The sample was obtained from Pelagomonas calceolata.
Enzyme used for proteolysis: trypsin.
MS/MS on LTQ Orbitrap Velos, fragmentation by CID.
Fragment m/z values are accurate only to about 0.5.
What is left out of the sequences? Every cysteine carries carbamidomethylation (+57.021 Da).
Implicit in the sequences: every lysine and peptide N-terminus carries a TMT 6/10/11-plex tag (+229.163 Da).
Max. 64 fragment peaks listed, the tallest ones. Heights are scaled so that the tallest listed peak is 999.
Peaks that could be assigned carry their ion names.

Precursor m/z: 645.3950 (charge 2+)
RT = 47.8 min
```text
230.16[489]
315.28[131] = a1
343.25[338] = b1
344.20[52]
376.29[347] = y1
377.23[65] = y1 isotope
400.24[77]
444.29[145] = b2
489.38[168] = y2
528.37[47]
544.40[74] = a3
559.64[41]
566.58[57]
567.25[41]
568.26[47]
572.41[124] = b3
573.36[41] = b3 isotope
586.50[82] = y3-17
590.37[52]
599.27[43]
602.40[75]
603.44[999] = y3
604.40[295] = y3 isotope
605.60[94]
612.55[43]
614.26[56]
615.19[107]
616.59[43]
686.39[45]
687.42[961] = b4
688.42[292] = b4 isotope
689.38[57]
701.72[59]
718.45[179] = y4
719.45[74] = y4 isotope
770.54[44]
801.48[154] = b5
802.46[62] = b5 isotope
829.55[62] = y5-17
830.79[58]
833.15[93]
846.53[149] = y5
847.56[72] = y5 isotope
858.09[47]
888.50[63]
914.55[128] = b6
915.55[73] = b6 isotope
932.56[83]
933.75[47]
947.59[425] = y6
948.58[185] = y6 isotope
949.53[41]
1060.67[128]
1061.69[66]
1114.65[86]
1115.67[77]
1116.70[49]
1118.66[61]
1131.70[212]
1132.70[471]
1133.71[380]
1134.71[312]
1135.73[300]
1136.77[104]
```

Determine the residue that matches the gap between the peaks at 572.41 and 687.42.
Taking the difference yields 115.01, in agreement with aspartate (D), residue mass 115.03.

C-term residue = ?
The residue is lysine (K).

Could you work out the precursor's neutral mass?
It is 1288.775 Da, since (m/z − 1.00728) × 2 gives that value.

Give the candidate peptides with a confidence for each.
LTQDNLK
Probability: 99%

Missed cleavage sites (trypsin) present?
None.

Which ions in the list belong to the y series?
y1, y2, y3, y4, y5 and y6.